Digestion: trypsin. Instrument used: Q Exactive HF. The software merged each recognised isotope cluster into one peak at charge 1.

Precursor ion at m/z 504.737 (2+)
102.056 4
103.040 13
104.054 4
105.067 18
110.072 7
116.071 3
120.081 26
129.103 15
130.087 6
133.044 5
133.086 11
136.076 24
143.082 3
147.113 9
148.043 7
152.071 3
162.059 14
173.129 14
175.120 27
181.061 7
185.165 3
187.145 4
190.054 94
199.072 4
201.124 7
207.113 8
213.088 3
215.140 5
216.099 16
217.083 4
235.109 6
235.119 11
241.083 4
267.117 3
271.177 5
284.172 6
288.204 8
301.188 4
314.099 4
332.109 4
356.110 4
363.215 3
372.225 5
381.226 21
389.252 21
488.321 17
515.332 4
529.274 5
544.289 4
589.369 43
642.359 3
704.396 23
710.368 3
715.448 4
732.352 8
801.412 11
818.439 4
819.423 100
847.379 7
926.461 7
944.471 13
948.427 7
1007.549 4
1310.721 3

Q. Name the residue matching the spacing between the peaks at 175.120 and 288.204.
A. The gap equals 113.084 and corresponds to leucine or isoleucine (L/I), which has a residue mass of 113.084.

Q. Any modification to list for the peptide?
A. Yes. Mods: acetylation on the N-terminus and oxidation on M1.

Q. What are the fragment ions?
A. y1 +R at 175.120, y2 +L at 288.204, y4 +SI at 488.321, y6 +ES at 704.396, y7 +D at 819.423, b1 +(ac)-M(ox) at 190.054, y2-NH3 at 271.177, y7-H2O at 801.412, b2-CH4SO at 241.083, a1 at 162.059, SI-CO internal at 173.129, ES-H2O internal at 199.072, SI internal at 201.124, ES internal at 217.083, DES-H2O internal at 314.099, DES internal at 332.109, immonium E at 102.056, immonium M at 104.054

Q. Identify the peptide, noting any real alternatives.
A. {"(ac)-M(ox)DESSILR": 0.98}

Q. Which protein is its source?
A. non-specific serine/threonine protein kinase (Mast4, A0A668KMA1), residues 1 to 8.

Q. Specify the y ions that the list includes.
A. y1, y2, y4, y6 and y7.